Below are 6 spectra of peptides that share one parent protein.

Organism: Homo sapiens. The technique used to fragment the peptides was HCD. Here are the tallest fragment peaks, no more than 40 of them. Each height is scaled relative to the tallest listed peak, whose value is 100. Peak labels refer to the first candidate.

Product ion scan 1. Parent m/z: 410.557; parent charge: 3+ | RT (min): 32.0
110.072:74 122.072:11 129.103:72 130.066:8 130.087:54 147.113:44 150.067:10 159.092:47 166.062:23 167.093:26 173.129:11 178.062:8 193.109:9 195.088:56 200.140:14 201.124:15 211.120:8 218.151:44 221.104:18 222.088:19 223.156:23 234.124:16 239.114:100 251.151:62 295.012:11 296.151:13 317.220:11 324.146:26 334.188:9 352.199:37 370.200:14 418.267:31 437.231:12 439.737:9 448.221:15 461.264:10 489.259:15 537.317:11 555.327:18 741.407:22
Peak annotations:
ion	m/z
y1 +K	147.113
y2 +A	218.151
y3 +V	317.220
y4 +T	418.267
y5 +H	555.327
y6 +W	741.407
y7++ +H	439.737
b2 +TH	239.114
b3 +L	352.199
b4 +H	489.259
y1-H2O	129.103
y1-NH3	130.087
y2-H2O	200.140
y2-NH3	201.124
y5-H2O	537.317
b2-H2O	221.104
b3-H2O	334.188
b7-H2O++	448.221
a2	211.120
a4	461.264
HL-CO internal	223.156
HL internal	251.151
HW-CO internal	296.151
HW internal	324.146
LHW internal	437.231
Imm-H	110.072
Imm-W	159.092
Top hit: THLHWHTVAK
Confidence: confident
Other possibilities: none found

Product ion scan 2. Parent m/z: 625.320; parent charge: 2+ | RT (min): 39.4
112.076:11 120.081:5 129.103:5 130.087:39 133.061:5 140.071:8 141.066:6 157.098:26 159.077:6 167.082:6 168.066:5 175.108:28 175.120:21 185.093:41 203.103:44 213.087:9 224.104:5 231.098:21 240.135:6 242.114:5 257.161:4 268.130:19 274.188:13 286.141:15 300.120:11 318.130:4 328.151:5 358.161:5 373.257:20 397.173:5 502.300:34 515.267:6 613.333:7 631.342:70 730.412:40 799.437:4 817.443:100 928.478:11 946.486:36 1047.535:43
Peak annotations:
ion	m/z
y1 +R	175.120
y2 +V	274.188
y3 +V	373.257
y4 +E	502.300
y5 +E	631.342
y6 +V	730.412
y7 +S	817.443
y8 +E	946.486
y9 +T	1047.535
b2 +TT	203.103
y2-NH3	257.161
y5-H2O	613.333
y7-H2O	799.437
y8-H2O	928.478
y9-H2O++	515.267
b2-H2O	185.093
b3-H2O	286.141
a2	175.108
TE-H2O internal	213.087
TE internal	231.098
TES-H2O internal	300.120
TES internal	318.130
VEE internal	358.161
Top hit: TTTESVEEVVR
Confidence: confident
Other possibilities: none found

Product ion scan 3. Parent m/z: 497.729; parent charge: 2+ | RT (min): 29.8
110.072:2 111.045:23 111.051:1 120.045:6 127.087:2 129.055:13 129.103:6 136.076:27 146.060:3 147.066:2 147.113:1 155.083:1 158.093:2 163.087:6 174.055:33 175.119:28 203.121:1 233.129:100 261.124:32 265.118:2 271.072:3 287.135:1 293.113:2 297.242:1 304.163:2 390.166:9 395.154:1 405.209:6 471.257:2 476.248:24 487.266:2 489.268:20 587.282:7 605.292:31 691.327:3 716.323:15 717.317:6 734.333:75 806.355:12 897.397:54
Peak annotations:
ion	m/z
y1 +R	175.119
y2 +E	304.163
y3 +T	405.209
y4 +A	476.248
y5 +E	605.292
y6 +E	734.333
y7 +Y	897.397
b2 +PY	261.124
b3 +E	390.166
y1-NH3	158.093
y2-NH3	287.135
y5-H2O	587.282
y6-H2O	716.323
a2	233.129
YE-CO internal	265.118
YE internal	293.113
Imm-Y	136.076
Top hit: PYEEATER
Confidence: confident
Other possibilities: none found

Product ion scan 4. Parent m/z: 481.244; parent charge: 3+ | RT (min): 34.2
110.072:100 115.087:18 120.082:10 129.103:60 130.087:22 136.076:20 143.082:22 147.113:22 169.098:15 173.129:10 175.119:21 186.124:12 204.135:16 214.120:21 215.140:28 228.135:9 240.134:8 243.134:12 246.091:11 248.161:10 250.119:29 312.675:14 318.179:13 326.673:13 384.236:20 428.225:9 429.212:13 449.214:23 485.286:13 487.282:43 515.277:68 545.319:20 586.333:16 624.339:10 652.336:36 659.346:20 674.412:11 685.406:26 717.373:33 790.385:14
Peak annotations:
ion	m/z
y1 +K	147.113
y2 +G	204.135
y3 +N	318.179
y6 +NVQ	659.346
y7 +M	790.385
b3 +RLN	384.236
b4 +M	515.277
b5 +H	652.336
b5++	326.673
b7++ +MN	449.214
y1-H2O	129.103
y1-NH3	130.087
y2-H2O	186.124
y4-H2O	428.225
y4-NH3	429.212
a4	487.282
a5	624.339
NV internal	214.120
LN internal	228.135
NM internal	246.091
Imm-H	110.072
Top hit: RLNMHMNVQNGK
Confidence: confident
Other possibilities: none found

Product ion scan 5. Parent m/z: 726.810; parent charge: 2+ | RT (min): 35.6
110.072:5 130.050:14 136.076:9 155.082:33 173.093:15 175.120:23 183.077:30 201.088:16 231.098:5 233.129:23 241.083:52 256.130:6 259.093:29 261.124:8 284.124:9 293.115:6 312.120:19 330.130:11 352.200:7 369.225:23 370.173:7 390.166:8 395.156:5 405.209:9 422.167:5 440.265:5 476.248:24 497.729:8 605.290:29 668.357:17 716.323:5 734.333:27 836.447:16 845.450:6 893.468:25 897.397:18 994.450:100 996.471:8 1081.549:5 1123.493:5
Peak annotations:
ion	m/z
y1 +R	175.120
y3 +TE	405.209
y4 +A	476.248
y5 +E	605.290
y6 +E	734.333
y7 +Y	897.397
y8 +P	994.450
y8++	497.729
y9 +E	1123.493
b2 +EA	201.088
b3 +E	330.130
y6-H2O	716.323
b2-H2O	183.077
b3-H2O	312.120
a2	173.093
TE internal	231.098
PY-CO internal	233.129
EE-H2O internal	241.083
EE internal	259.093
PY internal	261.124
YE internal	293.115
EPY internal	390.166
Imm-Y	136.076
Top hit: EAEEPYEEATER
Confidence: confident
Other possibilities: none found

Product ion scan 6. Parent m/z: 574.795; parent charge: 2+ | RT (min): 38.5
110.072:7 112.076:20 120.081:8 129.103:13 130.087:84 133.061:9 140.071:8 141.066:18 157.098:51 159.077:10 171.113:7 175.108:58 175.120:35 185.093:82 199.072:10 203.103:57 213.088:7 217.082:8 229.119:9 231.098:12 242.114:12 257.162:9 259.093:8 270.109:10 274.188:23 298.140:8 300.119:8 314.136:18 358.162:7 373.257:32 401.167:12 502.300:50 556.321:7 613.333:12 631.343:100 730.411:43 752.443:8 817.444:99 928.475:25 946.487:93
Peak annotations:
ion	m/z
y1 +R	175.120
y2 +V	274.188
y3 +V	373.257
y4 +E	502.300
y5 +E	631.343
y6 +V	730.411
y7 +S	817.444
y8 +E	946.487
b2 +TT	203.103
y2-NH3	257.162
y5-H2O	613.333
y8-H2O	928.475
b2-H2O	185.093
b3-H2O	314.136
b4-H2O	401.167
a2	175.108
ES-H2O internal	199.072
TE-H2O internal	213.088
ES internal	217.082
VE internal	229.119
TE internal	231.098
EE internal	259.093
VEE internal	358.162
Top hit: TTESVEEVVR
Confidence: confident
Other possibilities: none found

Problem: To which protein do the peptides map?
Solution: Amyloid-beta precursor protein (APP, P05067).

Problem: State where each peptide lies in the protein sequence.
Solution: RLNMHMNVQNGK (40-51), THLHWHTVAK (146-155), EAEEPYEEATER (257-268), PYEEATER (261-268), TTTESVEEVVR (278-288), TTESVEEVVR (279-288).

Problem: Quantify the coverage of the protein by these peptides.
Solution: The sequence coverage is 45 of 770 residues, equal to 6%.